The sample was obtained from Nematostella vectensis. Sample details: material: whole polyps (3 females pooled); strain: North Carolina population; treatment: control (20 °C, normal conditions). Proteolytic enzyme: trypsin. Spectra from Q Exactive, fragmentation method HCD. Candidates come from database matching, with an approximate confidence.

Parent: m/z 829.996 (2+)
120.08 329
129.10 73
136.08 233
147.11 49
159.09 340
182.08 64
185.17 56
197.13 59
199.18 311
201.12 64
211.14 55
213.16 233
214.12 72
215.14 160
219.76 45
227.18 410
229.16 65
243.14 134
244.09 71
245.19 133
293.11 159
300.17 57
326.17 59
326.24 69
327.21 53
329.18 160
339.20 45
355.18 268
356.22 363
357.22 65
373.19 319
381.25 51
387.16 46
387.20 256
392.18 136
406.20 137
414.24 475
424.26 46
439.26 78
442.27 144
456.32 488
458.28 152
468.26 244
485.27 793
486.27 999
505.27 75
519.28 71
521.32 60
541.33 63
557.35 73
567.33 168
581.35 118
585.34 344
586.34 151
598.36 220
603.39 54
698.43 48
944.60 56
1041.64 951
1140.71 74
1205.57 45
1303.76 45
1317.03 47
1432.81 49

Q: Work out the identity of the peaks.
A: 147.11 [y1] | 456.32 [y4] | 603.39 [y5] | 1041.64 [y9] | 521.32 [y9 2+] | 1140.71 [y10] | 1303.76 [y11] | 1432.81 [y12] | 227.18 [b2] | 356.22 [b3] | 519.28 [b4] | 129.10 [y1-H2O] | 199.18 [a2] | 326.17 [int. PDL] | 392.18 [int. EYV] | 406.20 [int. LEY] | 439.26 [int. PDLL] | 505.27 [int. LEYV] | 120.08 [Imm-F] | 136.08 [Imm-Y]

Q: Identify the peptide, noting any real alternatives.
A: LLEYVPDLLFPVLK
Confidence: 99%

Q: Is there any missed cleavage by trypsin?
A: No missed sites.

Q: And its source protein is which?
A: Uncharacterized protein (NEMVEDRAFT_v1g246737, A7SQB5), residues 60 to 73.